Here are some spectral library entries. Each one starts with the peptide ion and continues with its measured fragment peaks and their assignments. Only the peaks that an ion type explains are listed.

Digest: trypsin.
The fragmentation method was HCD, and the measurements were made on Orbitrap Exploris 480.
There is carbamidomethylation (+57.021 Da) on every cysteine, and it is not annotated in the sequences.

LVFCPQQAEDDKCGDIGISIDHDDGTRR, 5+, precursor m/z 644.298
101.0709 [22] [imm Q]; 102.0549 [22] [imm E]; 120.0806 [52] [imm F]; 133.0428 [14] [imm C(cam)]; 175.1184 [10] [y1+]; 185.1643 [67] [a2+]
213.1593 [44] [b2+]; 245.1492 [13] [y4++]; 428.7041 [36] [y7++]; 486.2141 [11] [y8++]; 520.2607 [12] [b4+]; 542.7582 [10] [y9++]
586.2744 [46] [y10++]; 671.3375 [100] [y12++]; 727.8727 [12] [y13++]; 758.6713 [17] [y20+++]; 782.3514 [31] [y21+++]; 825.0453 [14] [y22+++]
893.8961 [12] [y16++]; 900.0770 [50] [y24+++]
Estimated confidence: very high, 99%

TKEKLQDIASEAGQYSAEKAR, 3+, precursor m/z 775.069
101.0709 [31] [imm Q]; 102.0549 [100] [imm E]; 136.0756 [63] [imm Y]; 175.1193 [40] [y1+]; 217.0809 [28] [internal SE]; 230.1497 [37] [b2+]
359.1953 [24] [b3+]; 505.2585 [37] [y9++]; 532.2545 [64] [y10-NH3++]; 540.7737 [38] [y10++]; 574.3317 [26] [y5+]; 622.3304 [26] [b11++]
648.8157 [26] [y12++]; 661.3641 [85] [y6+]; 684.3380 [29] [y13++]; 741.3761 [40] [b14-H2O++]; 750.3861 [33] [b14++]; 769.3889 [91] [p-NH3+++]
798.3822 [23] [y15++]; 824.4257 [96] [y7+]; 843.4583 [24] [b7+]; 862.4258 [39] [y16++]; 918.9539 [36] [y17++]; 919.4634 [45] [y17++ iso1]
952.4832 [40] [y8+]; 983.0054 [40] [y18++]; 1009.5054 [100] [y9+]; 1027.5740 [27] [b9+]; 1047.5294 [70] [y19++]; 1080.5410 [55] [y10+]
1296.6210 [30] [y12+]
Estimated confidence: very high, 99%

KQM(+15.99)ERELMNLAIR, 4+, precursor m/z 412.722
101.0707 [8] [imm Q]; 102.0549 [12] [imm E]; 104.0527 [42] [imm M]; 120.0807 [48] [b2-H2O++]; 157.1330 [11] [internal LA-CO]; 175.1189 [45] [y1+]
185.1293 [8] [internal LA]; 271.1757 [7] [y2-NH3+]; 288.2025 [100] [y2+]; 359.2396 [100] [y3+]; 409.6949 [11] [b6++]; 457.7269 [9] [b7-NH3++]
466.2361 [85] [b7++]; 531.7562 [55] [b8++]; 580.2591 [15] [b9-NH3++]; 586.3695 [11] [y5+]; 588.7781 [84] [b9++]; 645.3152 [8] [b10++]
Estimated confidence: high, 95%

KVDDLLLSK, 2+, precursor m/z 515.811
101.1074 [5] [a1+]; 129.1022 [100] [y1-H2O+]; 130.0862 [13] [y1-NH3+]; 147.1126 [22] [y1+]; 216.1335 [8] [y2-H2O+]; 234.1445 [22] [y2+]
347.2333 [7] [y3+]; 457.2289 [6] [internal DDLL]; 507.3005 [21] [p-NH3++]; 571.3182 [5] [b5+]; 684.3953 [7] [b6+]; 688.4243 [4] [y6+]
797.4785 [6] [b7+]; 803.4498 [29] [y7+]; 902.5203 [23] [y8+]
Estimated confidence: very high, 99%

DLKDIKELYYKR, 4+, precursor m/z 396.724
102.0549 [11] [imm E]; 136.0755 [47] [imm Y]; 175.1189 [30] [y1+]; 201.1228 [39] [a2+]; 229.1171 [6] [b2+]; 233.6412 [5] [y3++]
242.1856 [6] [internal LK]; 244.1291 [13] [internal KD]; 303.2132 [24] [y2+]; 315.1734 [8] [y4++]; 357.2120 [16] [b3+]; 367.9677 [13] [y11++++]
368.2198 [9] [y11++++ iso1]; 371.5528 [100] [y8+++]; 371.7137 [8] [y5++]; 392.4706 [5] [p-NH3++++]; 427.2310 [31] [y6-H2O++]; 436.2357 [25] [y6++]
452.5935 [22] [y10+++]; 454.2292 [8] [b4-H2O+]; 466.2759 [29] [y3+]; 472.2392 [55] [b4+]; 491.7726 [12] [y7-NH3++]; 500.2838 [71] [y7++]
614.3409 [15] [y9++]; 629.3386 [24] [y4+]; 742.4227 [16] [y5+]; 871.4675 [17] [y6+]
Estimated confidence: very high, 99%